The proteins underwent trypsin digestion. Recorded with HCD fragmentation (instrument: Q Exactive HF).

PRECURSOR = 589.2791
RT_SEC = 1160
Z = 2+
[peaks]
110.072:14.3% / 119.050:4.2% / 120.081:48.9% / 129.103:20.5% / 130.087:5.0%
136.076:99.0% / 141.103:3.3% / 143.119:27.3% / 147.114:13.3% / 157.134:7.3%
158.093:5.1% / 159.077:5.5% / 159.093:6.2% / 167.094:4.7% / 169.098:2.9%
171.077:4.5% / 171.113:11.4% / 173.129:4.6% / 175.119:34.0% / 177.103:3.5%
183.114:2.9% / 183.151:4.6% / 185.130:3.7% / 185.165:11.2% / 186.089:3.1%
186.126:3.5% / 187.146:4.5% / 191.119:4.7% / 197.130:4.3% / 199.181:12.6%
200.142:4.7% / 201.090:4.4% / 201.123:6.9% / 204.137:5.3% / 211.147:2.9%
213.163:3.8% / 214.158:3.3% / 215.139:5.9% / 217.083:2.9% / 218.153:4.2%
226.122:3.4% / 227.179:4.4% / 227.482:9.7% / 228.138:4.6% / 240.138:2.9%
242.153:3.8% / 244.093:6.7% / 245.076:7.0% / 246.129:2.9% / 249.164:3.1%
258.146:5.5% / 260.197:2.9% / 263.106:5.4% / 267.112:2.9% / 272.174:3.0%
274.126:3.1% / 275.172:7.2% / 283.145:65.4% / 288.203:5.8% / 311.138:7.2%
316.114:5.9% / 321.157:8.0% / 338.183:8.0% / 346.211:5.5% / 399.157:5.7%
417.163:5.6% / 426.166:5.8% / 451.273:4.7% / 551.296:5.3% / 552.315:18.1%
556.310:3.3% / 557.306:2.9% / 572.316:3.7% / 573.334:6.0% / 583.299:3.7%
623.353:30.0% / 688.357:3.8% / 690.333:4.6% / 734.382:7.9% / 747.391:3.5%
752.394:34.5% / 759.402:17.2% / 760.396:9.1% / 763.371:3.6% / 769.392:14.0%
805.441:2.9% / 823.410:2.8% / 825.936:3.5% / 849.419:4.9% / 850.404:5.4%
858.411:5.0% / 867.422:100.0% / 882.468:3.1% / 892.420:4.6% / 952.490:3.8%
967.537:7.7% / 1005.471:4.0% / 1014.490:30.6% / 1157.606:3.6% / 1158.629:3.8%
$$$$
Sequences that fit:
1) YFDEATIYR (confidence 99%)
Modified residues: none; Elemental formula: C55H76N12O17; Calculated mass: 1176.5451 Da; Intensity explained: 55%; Backbone bonds with an ion: 7 of 8; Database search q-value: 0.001; Precursor neutral mass: 1176.544 Da
Matched peaks:
120.081: F immonium
136.076: Y immonium
158.093: y1-NH3+
175.119: y1+
187.146: int(TI-CO)
197.130: int(TI-H2O)
215.139: int(TI)
217.083: int(DE-CO)
245.076: int(DE)
283.145: a2+
311.138: b2+
316.114: int(DEA)
321.157: y2-NH3+
338.183: y2+
417.163: int(DEAT)
426.166: b3+
552.315: y4+
623.353: y5+
734.382: y6-H2O+
752.394: y6+
849.419: y7-H2O+
867.422: y7+
1014.490: y8+